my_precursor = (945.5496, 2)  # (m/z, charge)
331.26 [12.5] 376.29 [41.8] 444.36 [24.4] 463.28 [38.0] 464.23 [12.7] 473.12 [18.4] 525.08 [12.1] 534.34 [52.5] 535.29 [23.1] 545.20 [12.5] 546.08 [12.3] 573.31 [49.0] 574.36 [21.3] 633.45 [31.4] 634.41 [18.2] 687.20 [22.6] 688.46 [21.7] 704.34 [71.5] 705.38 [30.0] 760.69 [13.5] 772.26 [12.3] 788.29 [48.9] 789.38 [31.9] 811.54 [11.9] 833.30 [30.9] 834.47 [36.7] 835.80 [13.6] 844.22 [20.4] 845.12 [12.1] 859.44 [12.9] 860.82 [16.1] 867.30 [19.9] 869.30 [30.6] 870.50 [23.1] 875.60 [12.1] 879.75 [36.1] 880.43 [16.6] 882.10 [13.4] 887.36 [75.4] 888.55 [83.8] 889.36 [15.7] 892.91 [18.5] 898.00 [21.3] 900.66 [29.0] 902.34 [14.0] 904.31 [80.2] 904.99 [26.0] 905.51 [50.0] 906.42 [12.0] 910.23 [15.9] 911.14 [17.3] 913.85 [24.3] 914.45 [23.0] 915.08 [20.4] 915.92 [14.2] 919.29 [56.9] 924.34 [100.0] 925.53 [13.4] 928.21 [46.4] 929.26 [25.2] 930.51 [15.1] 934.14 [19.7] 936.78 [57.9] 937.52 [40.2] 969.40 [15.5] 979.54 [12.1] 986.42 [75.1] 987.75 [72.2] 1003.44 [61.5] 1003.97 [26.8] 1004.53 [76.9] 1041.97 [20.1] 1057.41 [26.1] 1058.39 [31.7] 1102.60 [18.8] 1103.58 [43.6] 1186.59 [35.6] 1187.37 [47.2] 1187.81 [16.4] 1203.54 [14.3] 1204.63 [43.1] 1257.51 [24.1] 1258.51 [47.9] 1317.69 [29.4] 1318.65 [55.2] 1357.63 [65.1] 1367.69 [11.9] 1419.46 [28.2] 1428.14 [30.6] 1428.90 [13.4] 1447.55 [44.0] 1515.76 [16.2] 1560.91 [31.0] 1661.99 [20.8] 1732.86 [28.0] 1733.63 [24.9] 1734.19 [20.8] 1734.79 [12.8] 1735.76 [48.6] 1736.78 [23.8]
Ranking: {"[TMT6plex]-TLENTVVAEAVASK[TMT6plex]": "near certain, 99%"}
PTMs: a TMT 6/10/11-plex tag on the N-terminus and a TMT 6/10/11-plex tag on K14
Chemical formula: C77[13C]8H146N18[15N]2O27
Calculated mass: 1889.0875 Da
Bond coverage: 11 of 13
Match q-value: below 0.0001
Neutral mass: 1889.085 Da
Order not shown by the fragments: T1-E3
Fragment annotation:
y1 376.29
y2 463.28
y3 534.34
y4 633.45
y5 704.34
y6 833.30
y7 904.31
y8 1003.44
y9 1102.60
y10 1203.54
y11 1317.69
b3 573.31
b4 687.20
b5 788.29
b6 887.36
b7 986.42
b8 1057.41
b9 1186.59
b10 1257.51
b6-H2O 869.30
b7-NH3 969.40
a3 545.20
a6 859.44
prec-H2O 2+ 936.78
y2 M+1 464.23
y3 M+1 535.29
b3 M+1 574.36
y5 M+1 705.38
b5 M+1 789.38

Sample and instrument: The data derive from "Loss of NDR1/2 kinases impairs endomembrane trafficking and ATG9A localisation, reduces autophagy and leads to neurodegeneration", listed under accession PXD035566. The material is from Mus musculus. Sample conditions: strain: C57BL/6J background; material: hippocampus; time: postnatal day 20; extract: total proteome (phospho-enrichment flow-through), high-pH reversed-phase fraction; tmt mix: 5 control and 5 Ndr1/2 double knockout hippocampi; fraction: high-pH fraction 4. The digest was prepared with trypsin. Instrument = Orbitrap Eclipse; fragmentation = CID. MS2 resolution: low (0.5 m/z tolerance).